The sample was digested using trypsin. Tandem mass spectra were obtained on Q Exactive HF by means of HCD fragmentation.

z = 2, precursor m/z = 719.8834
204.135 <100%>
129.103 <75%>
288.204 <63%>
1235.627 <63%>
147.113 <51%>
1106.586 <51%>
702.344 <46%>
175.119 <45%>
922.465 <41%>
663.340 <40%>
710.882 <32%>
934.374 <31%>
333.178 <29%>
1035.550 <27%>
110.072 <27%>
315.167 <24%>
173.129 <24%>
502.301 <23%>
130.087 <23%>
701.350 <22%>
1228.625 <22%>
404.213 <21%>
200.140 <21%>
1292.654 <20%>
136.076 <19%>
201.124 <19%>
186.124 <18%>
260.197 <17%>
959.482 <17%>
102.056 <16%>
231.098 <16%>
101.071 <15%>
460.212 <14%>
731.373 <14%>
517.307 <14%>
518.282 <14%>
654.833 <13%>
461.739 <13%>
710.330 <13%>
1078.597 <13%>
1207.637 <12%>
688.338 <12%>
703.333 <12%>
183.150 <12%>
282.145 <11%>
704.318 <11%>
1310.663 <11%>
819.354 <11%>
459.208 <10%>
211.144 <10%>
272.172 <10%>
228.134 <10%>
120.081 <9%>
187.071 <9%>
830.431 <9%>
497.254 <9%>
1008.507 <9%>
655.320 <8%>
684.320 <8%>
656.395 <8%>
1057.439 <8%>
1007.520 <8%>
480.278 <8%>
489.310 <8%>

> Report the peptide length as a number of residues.
It contains 13 residues.

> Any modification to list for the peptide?
Modifications to report: none.

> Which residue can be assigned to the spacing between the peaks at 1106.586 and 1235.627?
The peaks are 129.041 apart, matching glutamate (E) with residue mass 129.043.

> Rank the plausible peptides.
LPPREEAELAEGK
Match confidence: 99%

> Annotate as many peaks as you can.
147.113 y1+ | 204.135 y2+ | 333.178 y3+ | 404.213 y4+ | 1228.625 y11+ | 663.340 y12++ | 211.144 b2+ | 922.465 b8+ | 461.739 b8++ | 1035.550 b9+ | 518.282 b9++ | 1106.586 b10+ | 1235.627 b11+ | 1292.654 b12+ | 129.103 y1-H2O+ | 130.087 y1-NH3+ | 186.124 y2-H2O+ | 315.167 y3-H2O+ | 654.833 y12-NH3++ | 183.150 a2+ | 1078.597 a10+ | 1207.637 a11+ | 710.882 parent-H2O++ | 187.071 EG internal | 102.056 immonium E

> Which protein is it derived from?
Histone-lysine N-methyltransferase SETD1A (SETD1A, O15047), residues 771 to 783.

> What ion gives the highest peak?
m/z 204.135 is y2+: the last 2 residues (GK), charge 1+.

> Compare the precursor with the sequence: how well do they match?
The error is +4.1 ppm, given a calculated m/z of 719.8805.